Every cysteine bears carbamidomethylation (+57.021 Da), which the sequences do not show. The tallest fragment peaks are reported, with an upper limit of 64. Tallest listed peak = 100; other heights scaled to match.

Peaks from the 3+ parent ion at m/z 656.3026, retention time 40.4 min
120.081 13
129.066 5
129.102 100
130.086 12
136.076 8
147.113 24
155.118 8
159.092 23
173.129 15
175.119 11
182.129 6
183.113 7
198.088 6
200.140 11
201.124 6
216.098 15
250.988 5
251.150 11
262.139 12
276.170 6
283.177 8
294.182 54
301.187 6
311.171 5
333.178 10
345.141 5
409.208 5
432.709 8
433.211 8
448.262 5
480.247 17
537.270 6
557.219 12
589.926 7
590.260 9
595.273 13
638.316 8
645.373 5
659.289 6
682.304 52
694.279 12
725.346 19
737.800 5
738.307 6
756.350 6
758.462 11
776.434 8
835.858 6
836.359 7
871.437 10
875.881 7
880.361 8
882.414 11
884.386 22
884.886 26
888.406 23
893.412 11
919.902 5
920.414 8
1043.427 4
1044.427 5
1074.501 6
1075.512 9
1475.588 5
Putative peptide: KAPSQEDHWYSTGADFK
Confidence in the match: secure, 99%
Modifications: none | Theoretical neutral mass: 1965.8857 Da | Precursor error: +0.1 ppm | Share of listed intensity explained: 60% | Bond coverage: 13 of 16 | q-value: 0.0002 | Protein match: Lipid II isoglutaminyl synthase (glutamine-hydrolyzing) subunit MurT (murT, A0A045H6K1) | Precursor neutral mass: 1965.886 Da | Residues the ladder does not order: S4-D7
Assigned peaks:
y1-H2O	129.102
y2	294.182
y15(2+) iso1	884.886
y1	147.113
y8	888.406
imm W	159.092
y15(2+)	884.386
y7	725.346
y4	480.247
imm F	120.081
internal PSQEDH	694.279
internal PSQED	557.219
y1-NH3	130.086
b8	893.412
b2	200.140
y15(3+) iso1	590.260
y16(2+) iso1	920.414
imm Y	136.076
y6	638.316
y15(3+)	589.926
b2-NH3	183.113
y14(2+) iso1	836.359
y5	537.270
b2-H2O	182.129
b7	756.350
y14(2+)	835.858
y2-H2O	276.170
internal SQE	345.141
y3	409.208
y16(2+)	919.902

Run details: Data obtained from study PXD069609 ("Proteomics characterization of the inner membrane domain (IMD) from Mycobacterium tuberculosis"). Sample: Mycobacterium tuberculosis TBR27. Membrane domains of Mycobacterium tuberculosis were separated by sucrose density gradient into the inner membrane domain (IMD) and the conventional plasma membrane-cell wall fraction (PM-CW). Proteomes were compared in biological triplicates. A separate IP experiment used PyrD-HA to purify IMD vesicles, with wild-type as negative control. Sample conditions: material: inner membrane domain fraction; medium: Middlebrook 7H9 with OADC. The digesting enzyme was trypsin. Spectra were acquired on Q Exactive.